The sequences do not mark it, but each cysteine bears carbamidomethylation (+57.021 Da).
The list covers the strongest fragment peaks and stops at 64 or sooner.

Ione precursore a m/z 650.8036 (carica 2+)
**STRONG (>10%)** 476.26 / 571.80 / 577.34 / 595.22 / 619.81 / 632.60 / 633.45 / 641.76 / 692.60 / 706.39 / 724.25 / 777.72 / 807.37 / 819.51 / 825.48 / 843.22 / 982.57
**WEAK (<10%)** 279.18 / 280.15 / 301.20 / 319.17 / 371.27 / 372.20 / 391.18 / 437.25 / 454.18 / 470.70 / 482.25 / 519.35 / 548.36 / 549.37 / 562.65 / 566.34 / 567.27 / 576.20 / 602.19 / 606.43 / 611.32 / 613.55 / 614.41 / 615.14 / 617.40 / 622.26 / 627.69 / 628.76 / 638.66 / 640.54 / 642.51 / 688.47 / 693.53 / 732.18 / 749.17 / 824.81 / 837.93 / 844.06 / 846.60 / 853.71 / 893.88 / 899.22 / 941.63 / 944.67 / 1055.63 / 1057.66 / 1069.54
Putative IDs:
* GTCYIETPFGR (prob. 99%)
Modifications: only the fixed ones
Calculated monoisotopic mass: 1299.5918 Da
Backbone bonds with an ion: 7 of 10
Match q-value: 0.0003
Protein's organism: Bacillus subtilis
Neutral mass: 1299.593 Da
Stretches of unproven order: G1-T2, P8-F9, G10-R11
Peak labels: b3-H2O (301.20); b3 (319.17); a4 (454.18); y4 (476.26); b4 (482.25); a5 (567.27); y9^2 (571.80); y5 (577.34); b5 (595.22); parent-H2O^2 (641.76); y6-H2O (688.47); y6 (706.39); b6 (724.25); b7-H2O (807.37); y7 (819.51); b7 (825.48); y8 (982.57); b9 (1069.54)

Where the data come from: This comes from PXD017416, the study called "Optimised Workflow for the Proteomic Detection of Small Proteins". The sample was obtained from Bacillus subtilis subsp. subtilis str. 168. Conditions of this sample: strain: 168 trp+; material: cells; extract: trypsin digest; method: LTQ Orbitrap Elite, CID. Proteins were proteolysed with trypsin. How were the ions fragmented? By CID. Expect fragment mass errors of up to 0.5 m/z.